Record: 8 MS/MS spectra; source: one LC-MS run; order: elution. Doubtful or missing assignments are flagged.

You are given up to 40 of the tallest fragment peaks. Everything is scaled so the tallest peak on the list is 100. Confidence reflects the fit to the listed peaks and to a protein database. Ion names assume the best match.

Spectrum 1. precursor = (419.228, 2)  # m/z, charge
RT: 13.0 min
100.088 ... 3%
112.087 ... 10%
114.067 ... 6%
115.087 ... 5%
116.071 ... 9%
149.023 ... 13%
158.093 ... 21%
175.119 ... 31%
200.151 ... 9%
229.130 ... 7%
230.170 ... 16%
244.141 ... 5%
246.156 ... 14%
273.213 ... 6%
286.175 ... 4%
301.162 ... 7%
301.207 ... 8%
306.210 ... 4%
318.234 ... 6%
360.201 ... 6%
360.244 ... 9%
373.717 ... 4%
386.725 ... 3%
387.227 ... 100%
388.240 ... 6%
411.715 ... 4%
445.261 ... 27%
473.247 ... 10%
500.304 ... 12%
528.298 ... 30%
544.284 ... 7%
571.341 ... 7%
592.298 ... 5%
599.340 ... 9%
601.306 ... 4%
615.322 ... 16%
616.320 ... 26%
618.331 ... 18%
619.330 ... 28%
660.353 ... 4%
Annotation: no ion series assigned
Match: no peptide assigned
Neutral mass: 836.441 Da

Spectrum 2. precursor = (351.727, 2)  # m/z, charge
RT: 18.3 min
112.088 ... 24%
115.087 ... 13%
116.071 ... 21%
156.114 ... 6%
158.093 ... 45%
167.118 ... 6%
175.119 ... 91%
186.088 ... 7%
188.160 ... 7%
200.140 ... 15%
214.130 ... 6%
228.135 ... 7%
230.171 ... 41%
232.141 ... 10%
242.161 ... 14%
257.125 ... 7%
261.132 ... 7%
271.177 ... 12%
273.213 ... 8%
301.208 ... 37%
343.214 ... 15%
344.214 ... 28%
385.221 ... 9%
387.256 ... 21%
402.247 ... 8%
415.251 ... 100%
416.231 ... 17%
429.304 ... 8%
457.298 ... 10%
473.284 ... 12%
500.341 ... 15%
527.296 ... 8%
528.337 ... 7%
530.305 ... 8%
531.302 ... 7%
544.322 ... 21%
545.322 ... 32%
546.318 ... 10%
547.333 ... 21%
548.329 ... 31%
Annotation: no ion series assigned
Match: not identified
Neutral mass: 701.439 Da

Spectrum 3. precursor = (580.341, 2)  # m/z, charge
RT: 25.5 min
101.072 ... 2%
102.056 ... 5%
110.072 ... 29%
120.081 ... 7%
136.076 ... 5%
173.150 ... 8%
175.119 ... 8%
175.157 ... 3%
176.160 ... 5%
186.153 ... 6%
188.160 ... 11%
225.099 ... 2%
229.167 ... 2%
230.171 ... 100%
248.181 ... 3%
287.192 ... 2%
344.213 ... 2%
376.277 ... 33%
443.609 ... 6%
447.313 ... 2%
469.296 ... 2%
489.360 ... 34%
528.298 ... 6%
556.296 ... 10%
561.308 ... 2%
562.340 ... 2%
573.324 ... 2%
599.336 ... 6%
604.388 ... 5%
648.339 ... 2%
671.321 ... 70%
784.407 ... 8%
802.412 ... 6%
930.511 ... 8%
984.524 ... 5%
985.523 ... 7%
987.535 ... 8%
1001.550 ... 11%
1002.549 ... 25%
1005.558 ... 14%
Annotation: no ion series assigned
Match: no confident match
Neutral mass: 1158.667 Da

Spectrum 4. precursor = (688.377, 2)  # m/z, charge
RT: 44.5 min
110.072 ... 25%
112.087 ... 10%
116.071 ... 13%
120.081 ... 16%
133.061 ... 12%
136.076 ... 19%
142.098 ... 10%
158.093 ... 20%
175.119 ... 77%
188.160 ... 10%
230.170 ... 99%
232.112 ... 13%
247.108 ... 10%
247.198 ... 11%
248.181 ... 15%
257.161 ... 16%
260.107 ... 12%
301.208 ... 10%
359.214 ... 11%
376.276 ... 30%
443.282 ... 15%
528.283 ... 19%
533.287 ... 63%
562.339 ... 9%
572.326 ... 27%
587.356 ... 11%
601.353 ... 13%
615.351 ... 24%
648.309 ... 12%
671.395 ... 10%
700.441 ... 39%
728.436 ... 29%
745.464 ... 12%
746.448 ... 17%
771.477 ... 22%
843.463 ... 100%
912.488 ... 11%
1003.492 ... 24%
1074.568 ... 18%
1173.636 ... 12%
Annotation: no ion series assigned
Match: not identified
Neutral mass: 1374.739 Da

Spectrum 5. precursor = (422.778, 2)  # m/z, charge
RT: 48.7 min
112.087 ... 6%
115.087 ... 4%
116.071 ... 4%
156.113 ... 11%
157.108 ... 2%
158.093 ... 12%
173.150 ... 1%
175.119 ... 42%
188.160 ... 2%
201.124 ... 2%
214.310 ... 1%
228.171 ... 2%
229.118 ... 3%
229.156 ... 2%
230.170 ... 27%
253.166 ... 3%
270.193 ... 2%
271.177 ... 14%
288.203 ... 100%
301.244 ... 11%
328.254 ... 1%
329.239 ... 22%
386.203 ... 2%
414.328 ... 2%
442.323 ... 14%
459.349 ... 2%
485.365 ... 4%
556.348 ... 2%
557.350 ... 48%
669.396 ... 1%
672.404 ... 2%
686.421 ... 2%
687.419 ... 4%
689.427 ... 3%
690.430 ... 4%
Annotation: no ion series assigned
Match: none found
Neutral mass: 843.541 Da

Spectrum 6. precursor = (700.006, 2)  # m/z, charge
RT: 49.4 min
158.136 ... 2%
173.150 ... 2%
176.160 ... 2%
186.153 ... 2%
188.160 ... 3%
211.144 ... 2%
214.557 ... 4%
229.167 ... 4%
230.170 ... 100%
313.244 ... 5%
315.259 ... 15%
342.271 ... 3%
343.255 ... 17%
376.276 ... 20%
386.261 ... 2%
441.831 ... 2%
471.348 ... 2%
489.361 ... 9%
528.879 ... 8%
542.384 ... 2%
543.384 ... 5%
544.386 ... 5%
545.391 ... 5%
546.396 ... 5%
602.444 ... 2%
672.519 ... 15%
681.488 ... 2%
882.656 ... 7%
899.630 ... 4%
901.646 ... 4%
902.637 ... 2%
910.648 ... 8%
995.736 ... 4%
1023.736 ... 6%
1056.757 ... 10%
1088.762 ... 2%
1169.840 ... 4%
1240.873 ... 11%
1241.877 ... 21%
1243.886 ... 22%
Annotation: no ion series assigned
Match: no confident match
Neutral mass: 1397.997 Da

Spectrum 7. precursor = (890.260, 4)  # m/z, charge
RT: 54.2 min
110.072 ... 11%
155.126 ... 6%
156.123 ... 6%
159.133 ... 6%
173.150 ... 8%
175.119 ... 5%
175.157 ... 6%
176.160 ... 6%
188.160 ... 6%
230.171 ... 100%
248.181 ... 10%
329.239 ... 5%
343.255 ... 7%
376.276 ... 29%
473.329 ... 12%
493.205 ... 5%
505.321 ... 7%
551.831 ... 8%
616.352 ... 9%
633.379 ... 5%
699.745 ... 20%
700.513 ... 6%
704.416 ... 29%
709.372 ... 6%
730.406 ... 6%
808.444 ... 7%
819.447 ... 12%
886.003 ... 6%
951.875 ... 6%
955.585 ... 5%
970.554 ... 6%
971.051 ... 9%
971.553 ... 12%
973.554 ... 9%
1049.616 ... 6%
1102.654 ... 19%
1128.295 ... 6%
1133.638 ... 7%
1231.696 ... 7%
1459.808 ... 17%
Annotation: no ion series assigned
Match: unassigned
Neutral mass: 3557.011 Da

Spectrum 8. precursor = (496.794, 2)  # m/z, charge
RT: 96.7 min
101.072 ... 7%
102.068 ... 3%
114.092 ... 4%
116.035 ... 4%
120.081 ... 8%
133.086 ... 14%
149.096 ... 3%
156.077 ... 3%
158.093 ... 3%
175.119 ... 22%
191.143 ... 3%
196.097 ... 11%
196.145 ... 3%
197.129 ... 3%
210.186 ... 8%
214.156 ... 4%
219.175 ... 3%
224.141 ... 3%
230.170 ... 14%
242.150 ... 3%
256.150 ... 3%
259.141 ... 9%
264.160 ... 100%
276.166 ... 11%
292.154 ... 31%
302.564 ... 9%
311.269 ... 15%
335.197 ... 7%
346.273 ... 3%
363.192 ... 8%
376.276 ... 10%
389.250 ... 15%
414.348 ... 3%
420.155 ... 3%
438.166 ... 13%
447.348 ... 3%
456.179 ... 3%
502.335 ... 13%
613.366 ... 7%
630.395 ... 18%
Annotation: no ion series assigned
Match: no confident match
Neutral mass: 991.573 Da

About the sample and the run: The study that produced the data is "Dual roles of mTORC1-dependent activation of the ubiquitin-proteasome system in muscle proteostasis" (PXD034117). The sample material stems from Mus musculus. Experimental condition: material: skeletal muscle. Cleavage enzyme: trypsin. Spectra were acquired on Q Exactive HF.